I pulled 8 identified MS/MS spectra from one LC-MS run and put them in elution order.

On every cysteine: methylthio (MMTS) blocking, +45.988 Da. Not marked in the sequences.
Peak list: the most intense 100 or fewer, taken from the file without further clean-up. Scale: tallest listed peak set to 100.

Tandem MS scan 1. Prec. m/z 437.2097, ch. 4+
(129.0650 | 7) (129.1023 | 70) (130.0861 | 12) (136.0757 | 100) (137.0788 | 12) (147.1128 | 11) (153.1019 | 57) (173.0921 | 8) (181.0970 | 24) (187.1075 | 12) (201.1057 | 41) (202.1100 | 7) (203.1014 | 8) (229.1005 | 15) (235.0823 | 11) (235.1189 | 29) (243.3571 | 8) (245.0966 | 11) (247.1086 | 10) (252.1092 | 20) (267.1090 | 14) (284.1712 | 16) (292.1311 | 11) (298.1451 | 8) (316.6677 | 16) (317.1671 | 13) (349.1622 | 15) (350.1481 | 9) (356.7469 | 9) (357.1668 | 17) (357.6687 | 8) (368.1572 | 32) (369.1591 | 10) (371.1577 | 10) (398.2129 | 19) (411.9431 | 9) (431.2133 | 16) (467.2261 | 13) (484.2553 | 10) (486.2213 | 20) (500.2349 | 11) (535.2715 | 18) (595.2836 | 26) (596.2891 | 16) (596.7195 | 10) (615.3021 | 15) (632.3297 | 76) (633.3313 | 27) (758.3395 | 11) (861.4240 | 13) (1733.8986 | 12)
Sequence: TEHVQYQPMPHNHK 99%
PTMs: none; Calculated monoisotopic mass: 1744.8104 Da; Intensity explained: 73%; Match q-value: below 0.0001; Protein: L-glutamate gamma-semialdehyde dehydrogenase (LOC103514504, A0A3Q0J968); Residues: 60-73; Protein's organism: Diaphorina citri; Residues the ladder does not order: T1-H3, Q7-M9
Peak identities:
mz,ion
136.0757,Y immonium
632.3297,y5+
129.1023,y1-H2O+
201.1057,int PM-CO
368.1572,b3+
235.1189,int PH
633.3313,y5+ 13C
595.2836,b5+
252.1092,int HN
486.2213,y8-NH3++
398.2129,y3+
535.2715,y4+
596.2891,b5+ 13C
284.1712,y2+
316.6677,y5++
615.3021,y5-NH3+
349.1622,int PHN
229.1005,int PM
267.1090,int EH
467.2261,b4+
317.1671,y5++ 13C
137.0788,Y immonium 13C
130.0861,y1-NH3+
292.1311,int QY
147.1128,y1+
758.3395,b6+
371.1577,b6-NH3++
369.1591,b3+ 13C
350.1481,b3-H2O+
203.1014,a2+
298.1451,b5++
202.1100,int PM-CO 13C

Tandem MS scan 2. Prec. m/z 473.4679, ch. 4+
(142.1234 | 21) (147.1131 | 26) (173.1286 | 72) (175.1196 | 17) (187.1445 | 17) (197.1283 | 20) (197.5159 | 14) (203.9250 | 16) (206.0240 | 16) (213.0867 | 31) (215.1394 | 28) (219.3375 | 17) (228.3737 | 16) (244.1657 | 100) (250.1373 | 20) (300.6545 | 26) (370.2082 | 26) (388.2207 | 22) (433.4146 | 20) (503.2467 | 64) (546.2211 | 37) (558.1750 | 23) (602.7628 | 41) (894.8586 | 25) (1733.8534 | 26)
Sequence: LTVEHDHQEDSPDGSPK 90%
PTMs: none; Calculated monoisotopic mass: 1889.8391 Da; Intensity explained: 54%; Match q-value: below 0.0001; Protein: LOW QUALITY PROTEIN: obscurin-like (LOC103507575, A0A3Q0IPJ2); Residues: 937-953; Protein's organism: Diaphorina citri; Residues the ladder does not order: L1-T2, V3-D10, G14-S15
Peak identities:
mz,ion
244.1657,y2+
503.2467,y5+
602.7628,b10++
213.0867,int PD
215.1394,b2+
370.2082,y4-H2O+
147.1131,y1+
300.6545,y6++
388.2207,y4+
197.1283,b2-H2O+
187.1445,a2+

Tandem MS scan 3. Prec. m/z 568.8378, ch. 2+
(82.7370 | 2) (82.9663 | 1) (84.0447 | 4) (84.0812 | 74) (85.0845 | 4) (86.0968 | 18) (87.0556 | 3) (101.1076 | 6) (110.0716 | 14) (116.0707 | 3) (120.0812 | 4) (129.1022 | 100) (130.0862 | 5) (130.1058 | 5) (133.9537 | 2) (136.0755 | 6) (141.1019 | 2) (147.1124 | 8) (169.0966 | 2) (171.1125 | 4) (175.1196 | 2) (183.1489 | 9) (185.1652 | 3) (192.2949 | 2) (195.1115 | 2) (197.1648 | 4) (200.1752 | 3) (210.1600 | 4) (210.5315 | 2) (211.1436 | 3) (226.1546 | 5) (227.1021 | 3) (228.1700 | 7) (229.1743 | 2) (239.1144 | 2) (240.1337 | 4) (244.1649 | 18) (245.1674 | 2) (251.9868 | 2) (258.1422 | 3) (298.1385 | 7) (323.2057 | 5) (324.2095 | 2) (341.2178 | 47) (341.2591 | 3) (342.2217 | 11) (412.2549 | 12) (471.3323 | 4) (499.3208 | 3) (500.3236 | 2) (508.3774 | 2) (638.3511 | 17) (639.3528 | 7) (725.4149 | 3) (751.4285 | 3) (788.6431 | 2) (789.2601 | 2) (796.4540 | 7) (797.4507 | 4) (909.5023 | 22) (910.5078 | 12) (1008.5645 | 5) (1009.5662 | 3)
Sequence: KVSALPEAPPK 99%
PTMs: none; Calculated monoisotopic mass: 1135.6601 Da; Intensity explained: 86%; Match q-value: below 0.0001; Protein: ATP synthase subunit d, mitochondrial (LOC103510015, Q0PXU6); Residues: 41-51; Protein's organism: Diaphorina citri; Residues the ladder does not order: S3-A4, P6-E7
Peak identities:
mz,ion
129.1022,y1-H2O+
84.0812,K-NH3 immonium
341.2178,y3+
909.5023,y9+
86.0968,L/I immonium
244.1649,y2+
638.3511,y6+
910.5078,y9+ 13C
412.2549,y4+
342.2217,y3+ 13C
147.1124,y1+
228.1700,b2+
639.3528,y6+ 13C
298.1385,int PEA
796.4540,b8+
101.1076,a1+
130.1058,y1-H2O+ 13C
323.2057,y3-H2O+
1008.5645,y10+
130.0862,y1-NH3+
226.1546,y2-H2O+
210.1600,b2-H2O+
84.0447,E-H2O immonium
240.1337,int VSA-H2O
797.4507,b8+ 13C
85.0845,K-NH3 immonium 13C
499.3208,b5+
751.4285,y7+
200.1752,a2+
1009.5662,y10+ 13C
211.1436,b2-NH3+
258.1422,int VSA
725.4149,b7+
227.1021,int PE
500.3236,b5+ 13C
195.1115,int PP
245.1674,y2+ 13C
169.0966,int AP
141.1019,int AP-CO
229.1743,b2+ 13C
324.2095,y3-H2O+ 13C

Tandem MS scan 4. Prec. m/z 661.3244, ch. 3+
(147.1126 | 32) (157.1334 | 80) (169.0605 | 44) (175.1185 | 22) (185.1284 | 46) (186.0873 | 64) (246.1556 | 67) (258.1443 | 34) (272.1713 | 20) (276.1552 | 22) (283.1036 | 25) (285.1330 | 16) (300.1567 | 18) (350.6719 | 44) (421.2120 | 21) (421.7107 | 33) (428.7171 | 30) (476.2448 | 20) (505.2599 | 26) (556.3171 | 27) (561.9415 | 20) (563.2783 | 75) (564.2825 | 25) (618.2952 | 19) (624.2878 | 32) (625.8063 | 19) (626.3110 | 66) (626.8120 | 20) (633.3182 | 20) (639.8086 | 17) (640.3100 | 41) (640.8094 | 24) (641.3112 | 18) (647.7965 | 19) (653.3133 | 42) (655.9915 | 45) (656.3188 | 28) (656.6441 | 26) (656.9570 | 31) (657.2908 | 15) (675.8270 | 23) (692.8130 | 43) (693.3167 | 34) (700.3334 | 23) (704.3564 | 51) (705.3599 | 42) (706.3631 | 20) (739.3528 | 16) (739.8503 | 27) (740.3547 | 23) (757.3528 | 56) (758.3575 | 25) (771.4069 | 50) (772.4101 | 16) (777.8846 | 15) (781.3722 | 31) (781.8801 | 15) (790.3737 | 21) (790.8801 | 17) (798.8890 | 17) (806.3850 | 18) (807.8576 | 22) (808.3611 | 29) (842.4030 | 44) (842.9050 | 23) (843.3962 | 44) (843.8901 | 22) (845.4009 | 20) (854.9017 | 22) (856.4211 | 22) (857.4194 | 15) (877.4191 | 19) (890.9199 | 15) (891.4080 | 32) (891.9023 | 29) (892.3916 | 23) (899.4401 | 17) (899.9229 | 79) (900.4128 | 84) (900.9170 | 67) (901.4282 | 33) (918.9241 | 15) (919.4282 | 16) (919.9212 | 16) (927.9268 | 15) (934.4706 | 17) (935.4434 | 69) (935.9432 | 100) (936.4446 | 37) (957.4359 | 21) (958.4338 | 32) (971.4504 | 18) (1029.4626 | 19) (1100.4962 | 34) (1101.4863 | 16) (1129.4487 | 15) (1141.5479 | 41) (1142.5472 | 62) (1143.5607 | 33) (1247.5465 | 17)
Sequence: LADELRAEQDHAQTQEK 99%
PTMs: none; Calculated monoisotopic mass: 1980.9501 Da; Intensity explained: 19%; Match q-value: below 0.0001; Protein: Myosin heavy chain, muscle-like (LOC103512418, A0A3Q0IZQ4); Residues: 1032-1048; Protein's organism: Diaphorina citri; Residues the ladder does not order: L1-A2, E4-D10, T14-Q15
Peak identities:
mz,ion
157.1334,a2+
704.3564,y6+
185.1284,b2+
705.3599,y6+ 13C
1141.5479,b10+
258.1443,y2-H2O+
147.1126,y1+
781.3722,b14-NH3++
739.8503,b13++ 13C
505.2599,y4+
740.3547,b13++ 13C2
276.1552,y2+
421.2120,y7++
706.3631,y6+ 13C2
845.4009,b15-NH3++
633.3182,y5+
300.1567,b3+
639.8086,b11++
739.3528,b13++
781.8801,b14-NH3++ 13C
Probably mixed in: GQNATEHFEDVGHSTEAR/3 at m/z 662.30, with y1+ 175.1185, b2+ 186.0873, y2+ 246.1556, y4+ 476.2448, y5+ 563.2783, y6+ 700.3334, y7+ 757.3528, y8+ 856.4211, y9+ 971.4504, y10+ 1100.4962, b10+ 1129.4487

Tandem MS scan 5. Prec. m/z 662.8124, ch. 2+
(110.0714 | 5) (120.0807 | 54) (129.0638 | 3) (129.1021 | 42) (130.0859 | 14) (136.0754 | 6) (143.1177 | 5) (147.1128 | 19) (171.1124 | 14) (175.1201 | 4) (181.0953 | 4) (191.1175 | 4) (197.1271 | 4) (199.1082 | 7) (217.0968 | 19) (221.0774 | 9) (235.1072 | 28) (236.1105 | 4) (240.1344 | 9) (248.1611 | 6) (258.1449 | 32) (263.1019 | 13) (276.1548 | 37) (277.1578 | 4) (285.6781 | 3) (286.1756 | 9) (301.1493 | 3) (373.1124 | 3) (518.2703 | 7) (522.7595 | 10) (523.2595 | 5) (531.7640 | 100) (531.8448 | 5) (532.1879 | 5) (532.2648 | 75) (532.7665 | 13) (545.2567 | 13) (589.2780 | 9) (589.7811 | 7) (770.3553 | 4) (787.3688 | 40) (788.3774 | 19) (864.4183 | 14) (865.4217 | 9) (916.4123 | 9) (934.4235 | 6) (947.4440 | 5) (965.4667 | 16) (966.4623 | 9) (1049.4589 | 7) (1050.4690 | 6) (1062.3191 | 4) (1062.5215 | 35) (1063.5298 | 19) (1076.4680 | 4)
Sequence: FDPTYRPGDEK 99%
PTMs: none; Calculated monoisotopic mass: 1323.6095 Da; Intensity explained: 78%; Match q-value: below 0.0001; Protein: Uncharacterized protein LOC103515486 (LOC103515486, A0A1S3DC36); Residues: 76-86; Protein's organism: Diaphorina citri; Residues the ladder does not order: Y5-R6, P7-D9
Peak identities:
mz,ion
531.7640,y9++
532.2648,y9++ 13C
120.0807,F immonium
129.1021,y1-H2O+
276.1548,y2+
1062.5215,y9+
258.1449,y2-H2O+
235.1072,a2+
147.1128,y1+
1063.5298,y9+ 13C
965.4667,y8+
171.1124,int PT-CO
864.4183,y7+
130.0859,y1-NH3+
532.7665,y9++ 13C2
263.1019,b2+
545.2567,y5+
522.7595,y9-H2O++
966.4623,y8+ 13C
865.4217,y7+ 13C
589.2780,y10++
1049.4589,b9+
589.7811,y10++ 13C
518.2703,int PTYR
199.1082,int PT
136.0754,Y immonium
1050.4690,b9+ 13C
947.4440,y8-H2O+
523.2595,y9-H2O++ 13C
277.1578,y2+ 13C
236.1105,a2+ 13C
181.0953,int PT-H2O

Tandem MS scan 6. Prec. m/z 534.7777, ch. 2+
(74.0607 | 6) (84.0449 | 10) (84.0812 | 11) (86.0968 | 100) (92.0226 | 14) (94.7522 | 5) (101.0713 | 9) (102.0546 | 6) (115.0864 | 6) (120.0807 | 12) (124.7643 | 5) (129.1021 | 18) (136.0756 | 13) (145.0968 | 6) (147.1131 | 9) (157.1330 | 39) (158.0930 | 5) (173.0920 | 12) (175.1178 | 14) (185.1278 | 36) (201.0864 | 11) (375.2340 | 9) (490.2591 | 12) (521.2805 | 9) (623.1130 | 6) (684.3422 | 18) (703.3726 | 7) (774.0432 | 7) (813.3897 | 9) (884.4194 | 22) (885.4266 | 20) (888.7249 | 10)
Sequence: LAAEYAQFR 99%
PTMs: none; Calculated monoisotopic mass: 1067.5400 Da; Intensity explained: 72%; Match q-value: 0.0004; Protein: Paramyosin, long form (LOC103508718, A0A3Q0IRX6); Residues: 352-360; Protein's organism: Diaphorina citri; Residues the ladder does not order: L1-A2, A6-F8
Peak identities:
mz,ion
86.0968,L/I immonium
157.1330,a2+
185.1278,b2+
884.4194,y7+
885.4266,y7+ 13C
684.3422,y5+
175.1178,y1+
136.0756,Y immonium
173.0920,int AE-CO
120.0807,F immonium
201.0864,int AE
84.0449,E-H2O immonium
521.2805,y4+
101.0713,Q immonium
813.3897,y6+
102.0546,E immonium
158.0930,y1-NH3+

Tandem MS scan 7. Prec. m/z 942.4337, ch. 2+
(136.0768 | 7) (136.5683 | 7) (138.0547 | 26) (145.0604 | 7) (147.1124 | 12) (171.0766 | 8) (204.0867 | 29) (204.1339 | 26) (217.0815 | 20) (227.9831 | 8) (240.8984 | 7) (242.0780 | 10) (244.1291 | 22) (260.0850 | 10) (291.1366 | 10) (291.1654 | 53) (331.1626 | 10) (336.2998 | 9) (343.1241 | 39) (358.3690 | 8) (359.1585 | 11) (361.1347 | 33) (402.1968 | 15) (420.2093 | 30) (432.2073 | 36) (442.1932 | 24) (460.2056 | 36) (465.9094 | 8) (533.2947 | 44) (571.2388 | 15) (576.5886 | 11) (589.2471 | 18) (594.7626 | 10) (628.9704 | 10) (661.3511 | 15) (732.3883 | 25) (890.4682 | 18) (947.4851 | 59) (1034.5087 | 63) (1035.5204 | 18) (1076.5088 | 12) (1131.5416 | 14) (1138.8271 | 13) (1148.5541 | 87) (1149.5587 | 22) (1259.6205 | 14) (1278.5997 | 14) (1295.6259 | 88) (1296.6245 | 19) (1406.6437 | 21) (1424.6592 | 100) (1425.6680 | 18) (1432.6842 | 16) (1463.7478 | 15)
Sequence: TDSGVEFNSGGTAQLESGK 99%
PTMs: none; Calculated monoisotopic mass: 1882.8545 Da; Intensity explained: 80%; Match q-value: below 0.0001; Residues the ladder does not order: T1-D2, S3-G4, G11-T12
Peak identities:
mz,ion
1424.6592,y14+
1295.6259,y13+
1148.5541,y12+
1034.5087,y11+
947.4851,y10+
291.1654,y3+
533.2947,y5+
343.1241,b4-H2O+
432.2073,a5+
460.2056,b5+
361.1347,b4+
420.2093,y4+
204.1339,y2+
732.3883,y7+
442.1932,b5-H2O+
1149.5587,y12+ 13C
244.1291,int SGV
1406.6437,y14-H2O+
217.0815,b2+
1296.6245,y13+ 13C
1035.5204,y11+ 13C
890.4682,y9+
589.2471,b6+
1425.6680,y14+ 13C
661.3511,y6+
571.2388,b6-H2O+
402.1968,y4-H2O+
1278.5997,y13-NH3+
1131.5416,y12-NH3+
147.1124,y1+
359.1585,int DSGV
145.0604,int SG

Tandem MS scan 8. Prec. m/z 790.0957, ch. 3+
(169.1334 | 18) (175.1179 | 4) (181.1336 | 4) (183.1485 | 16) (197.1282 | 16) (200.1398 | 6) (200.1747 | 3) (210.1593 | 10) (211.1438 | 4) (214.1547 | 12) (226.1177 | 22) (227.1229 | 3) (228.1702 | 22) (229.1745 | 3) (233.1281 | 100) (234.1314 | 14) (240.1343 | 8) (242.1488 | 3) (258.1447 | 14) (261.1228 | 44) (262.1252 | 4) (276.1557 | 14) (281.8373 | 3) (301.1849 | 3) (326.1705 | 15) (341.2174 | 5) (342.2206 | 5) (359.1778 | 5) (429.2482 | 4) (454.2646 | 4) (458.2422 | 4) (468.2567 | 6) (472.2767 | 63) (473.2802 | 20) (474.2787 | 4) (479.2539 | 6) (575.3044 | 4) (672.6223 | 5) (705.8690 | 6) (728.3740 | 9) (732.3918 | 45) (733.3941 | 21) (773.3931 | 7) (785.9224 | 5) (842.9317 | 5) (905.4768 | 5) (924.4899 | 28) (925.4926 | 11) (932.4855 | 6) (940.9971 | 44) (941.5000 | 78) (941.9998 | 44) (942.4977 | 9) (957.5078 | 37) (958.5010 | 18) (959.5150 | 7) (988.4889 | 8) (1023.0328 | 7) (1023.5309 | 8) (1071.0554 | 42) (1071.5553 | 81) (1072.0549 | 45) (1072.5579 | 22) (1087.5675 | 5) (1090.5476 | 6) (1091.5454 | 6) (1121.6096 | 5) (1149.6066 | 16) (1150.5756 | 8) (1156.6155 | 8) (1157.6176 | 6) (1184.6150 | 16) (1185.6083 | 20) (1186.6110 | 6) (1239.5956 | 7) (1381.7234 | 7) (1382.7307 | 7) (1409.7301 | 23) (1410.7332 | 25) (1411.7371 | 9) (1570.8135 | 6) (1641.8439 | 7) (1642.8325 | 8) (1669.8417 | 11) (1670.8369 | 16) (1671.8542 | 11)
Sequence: KVPYPVDRPYPVPQPYPVEK 90%
PTMs: none; Calculated monoisotopic mass: 2367.2627 Da; Intensity explained: 50%; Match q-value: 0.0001; Protein: Zinc finger protein 512B-like (LOC108254399, A0A1S4ERT1); Residues: 62-81; Protein's organism: Diaphorina citri; Residues the ladder does not order: K1-V2, P3-Y4, P5-V6, D7-V12, P13-Q14, P15-Y16, P17-V18, E19-K20
Peak identities:
mz,ion
1071.5553,y18++ 13C
941.5000,y16++ 13C
472.2767,y4+
1072.0549,y18++ 13C2
732.3918,y6+
940.9971,y16++
941.9998,y16++ 13C2
1071.0554,y18++
957.5078,y8+
1072.5579,y18++ 13C3
228.1702,b2+
733.3941,y6+ 13C
473.2802,y4+ 13C
326.1705,int PVE
276.1557,y2+
258.1447,y2-H2O+
210.1593,b2-H2O+
728.3740,int PYPVDR
942.4977,y16++ 13C3
932.4855,y16-NH3++
468.2567,int PVDR
479.2539,y8++
842.9317,y14++
211.1438,b2-NH3+
454.2646,y4-H2O+
229.1745,b2+ 13C
200.1747,a2+

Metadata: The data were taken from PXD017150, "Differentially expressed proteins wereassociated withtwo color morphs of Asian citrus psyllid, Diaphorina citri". Sampled organism(s): Diaphorina citri. Protein cleavage by trypsin. The measurements were made on Q Exactive.